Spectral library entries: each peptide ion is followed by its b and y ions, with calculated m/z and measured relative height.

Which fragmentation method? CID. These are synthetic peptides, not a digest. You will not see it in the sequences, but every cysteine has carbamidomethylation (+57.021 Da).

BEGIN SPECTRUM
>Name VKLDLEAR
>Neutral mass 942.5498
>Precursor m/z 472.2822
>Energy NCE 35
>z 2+
Ion m/z	I(rel)	label
175.12	0.01	y(1)
228.17	0.18	b(2)
246.16	0.13	y(2)
341.25	0.06	b(3)
375.20	0.04	y(3)
422.75	0.22	y(7)++
456.28	0.06	b(4)
488.28	0.10	y(4)
569.37	0.02	b(5)
603.31	0.23	y(5)
698.41	0.10	b(6)
716.39	1.00	y(6)
END SPECTRUM

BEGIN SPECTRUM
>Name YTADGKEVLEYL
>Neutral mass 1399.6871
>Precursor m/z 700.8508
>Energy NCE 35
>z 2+
Ion m/z	I(rel)	label
265.12	0.08	b(2)
295.17	0.45	y(2)
424.21	0.08	y(3)
451.18	0.05	b(4)
489.25	0.03	b(9)++
508.20	0.02	b(5)
537.29	0.11	y(4)
553.77	0.17	b(10)++
568.80	0.12	y(10)++
619.32	0.03	y(11)++
635.30	1.00	b(11)++
636.36	0.08	y(5)
765.40	0.04	y(6)
864.41	0.22	b(8)
893.50	0.02	y(7)
950.52	0.06	y(8)
977.49	0.26	b(9)
1065.55	0.07	y(9)
1106.54	0.76	b(10)
1136.58	0.12	y(10)
1269.60	0.04	b(11)
END SPECTRUM

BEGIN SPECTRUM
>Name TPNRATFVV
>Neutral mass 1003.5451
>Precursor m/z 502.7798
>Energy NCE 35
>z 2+
Ion m/z	I(rel)	label
217.15	0.07	y(2)
364.22	0.03	y(3)
394.71	0.17	b(7)++
444.24	1.00	b(8)++
452.26	0.04	y(8)++
469.25	0.04	b(4)
540.29	0.04	b(5)
641.34	0.10	b(6)
788.40	0.29	b(7)
806.45	0.01	y(7)
887.47	0.12	b(8)
END SPECTRUM

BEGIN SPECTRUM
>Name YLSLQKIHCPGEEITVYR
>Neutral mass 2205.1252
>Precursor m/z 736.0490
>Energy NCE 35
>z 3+
Ion m/z	I(rel)	label
277.15	0.08	b(2)
338.18	0.02	y(2)
364.19	0.05	b(3)
437.25	0.03	y(3)
492.29	0.07	b(8)++
532.27	0.26	y(9)++
538.30	0.10	y(4)
572.30	0.23	b(9)++
605.33	0.04	b(5)
612.29	0.29	y(10)++
620.83	0.01	b(10)++
649.34	0.02	b(11)++
651.38	0.12	y(5)
680.82	0.09	y(11)++
713.86	0.06	b(12)++
778.38	0.04	b(13)++
780.43	0.12	y(6)
801.41	0.13	y(13)++
834.92	0.04	b(14)++
846.51	0.06	b(7)
865.44	0.09	y(14)++
885.45	0.01	b(15)++
909.47	0.05	y(7)
921.98	0.14	y(15)++
934.98	0.02	b(16)++
965.50	1.00	y(16)++
966.49	0.50	y(8)
983.57	0.13	b(8)
1016.51	0.03	b(17)++
1022.04	0.06	y(17)++
1063.54	0.46	y(9)
1143.60	0.08	b(9)
1223.57	0.06	y(10)
1360.63	0.03	y(11)
END SPECTRUM

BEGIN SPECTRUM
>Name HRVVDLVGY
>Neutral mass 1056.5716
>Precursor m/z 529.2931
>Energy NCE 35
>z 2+
Ion m/z	I(rel)	label
182.08	0.08	y(1)
239.10	0.22	y(2)
294.17	0.03	b(2)
304.17	0.09	b(5)++
338.17	0.07	y(3)
360.71	0.30	b(6)++
410.25	1.00	b(7)++
438.76	0.65	b(8)++
451.26	0.04	y(4)
492.30	0.11	b(4)
566.28	0.03	y(5)
607.33	0.12	b(5)
720.42	0.30	b(6)
819.48	0.49	b(7)
876.51	0.11	b(8)
920.52	0.01	y(8)
END SPECTRUM

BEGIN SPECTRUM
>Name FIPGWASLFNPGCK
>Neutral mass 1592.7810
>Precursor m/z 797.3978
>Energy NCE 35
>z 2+
Ion m/z	I(rel)	label
461.22	0.03	y(4)
575.26	0.04	y(5)
601.31	0.01	b(5)
667.32	1.00	y(12)++
672.35	0.02	b(6)
722.33	0.04	y(6)
723.86	0.01	y(13)++
759.38	0.01	b(7)
835.41	0.01	y(7)
872.47	0.02	b(8)
922.45	0.04	y(8)
993.48	0.04	y(9)
1019.53	0.03	b(9)
1133.58	0.02	b(10)
1333.64	0.04	y(12)
END SPECTRUM

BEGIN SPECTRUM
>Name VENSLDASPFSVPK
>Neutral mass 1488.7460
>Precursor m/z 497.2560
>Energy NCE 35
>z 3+
Ion m/z	I(rel)	label
147.11	0.02	y(1)
229.12	0.06	b(2)
244.17	0.09	y(2)
289.17	0.01	y(5)++
337.70	1.00	y(6)++
343.16	0.03	b(3)
381.21	0.17	y(7)++
416.73	0.06	y(8)++
430.19	0.04	b(4)
474.25	0.11	y(9)++
543.28	0.06	b(5)
577.33	0.07	y(5)
631.32	0.16	y(12)++
658.30	0.13	b(6)
674.39	0.79	y(6)
695.85	0.04	y(13)++
729.34	0.21	b(7)
761.42	0.07	y(7)
816.37	0.17	b(8)
832.46	0.01	y(8)
END SPECTRUM